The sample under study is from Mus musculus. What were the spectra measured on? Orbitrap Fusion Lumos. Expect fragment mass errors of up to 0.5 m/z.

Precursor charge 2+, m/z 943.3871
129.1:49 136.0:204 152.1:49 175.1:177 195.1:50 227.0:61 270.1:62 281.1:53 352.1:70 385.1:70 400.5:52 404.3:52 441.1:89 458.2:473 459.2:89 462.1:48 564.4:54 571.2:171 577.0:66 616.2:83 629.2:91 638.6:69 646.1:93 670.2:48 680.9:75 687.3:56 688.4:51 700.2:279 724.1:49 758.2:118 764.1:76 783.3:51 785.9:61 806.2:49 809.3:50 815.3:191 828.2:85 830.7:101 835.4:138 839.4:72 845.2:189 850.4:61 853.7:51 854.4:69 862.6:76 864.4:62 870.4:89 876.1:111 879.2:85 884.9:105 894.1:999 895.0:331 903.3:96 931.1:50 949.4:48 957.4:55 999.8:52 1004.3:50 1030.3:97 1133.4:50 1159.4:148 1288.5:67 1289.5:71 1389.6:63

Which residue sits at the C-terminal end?
R, arginine.

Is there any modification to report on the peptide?
Yes, specifically phosphorylation on S1.

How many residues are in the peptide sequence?
16 residues long.

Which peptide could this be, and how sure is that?
* S[Phospho]ISETEENTDELPGER (prob. 85%)
* SIS[Phospho]ETEENTDELPGER (prob. 15%)

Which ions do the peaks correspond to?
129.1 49 none
136.0 204 none
152.1 49 none
175.1 177 y1
195.1 50 none
227.0 61 none
270.1 62 b3-H3PO4
281.1 53 b2
352.1 70 none
385.1 70 none
400.5 52 none
404.3 52 none
441.1 89 y4-NH3
458.2 473 y4
459.2 89 y4 isotope
462.1 48 none
564.4 54 none
571.2 171 y5
577.0 66 none
616.2 83 none
629.2 91 b6-H3PO4
638.6 69 none
646.1 93 none
670.2 48 none
680.9 75 none
687.3 56 none
688.4 51 none
700.2 279 y6
724.1 49 none
758.2 118 b7-H3PO4
764.1 76 none
783.3 51 none
785.9 61 none
806.2 49 none
809.3 50 none
815.3 191 y7
828.2 85 a7
830.7 101 none
835.4 138 none
839.4 72 none
845.2 189 none
850.4 61 none
853.7 51 none
854.4 69 none
862.6 76 none
864.4 62 none
870.4 89 none
876.1 111 none
879.2 85 none
884.9 105 none
894.1 999 precursor-H3PO4++
895.0 331 none
903.3 96 none
931.1 50 none
949.4 48 none
957.4 55 none
999.8 52 none
1004.3 50 none
1030.3 97 y9
1133.4 50 none
1159.4 148 y10
1288.5 67 y11
1289.5 71 none
1389.6 63 y12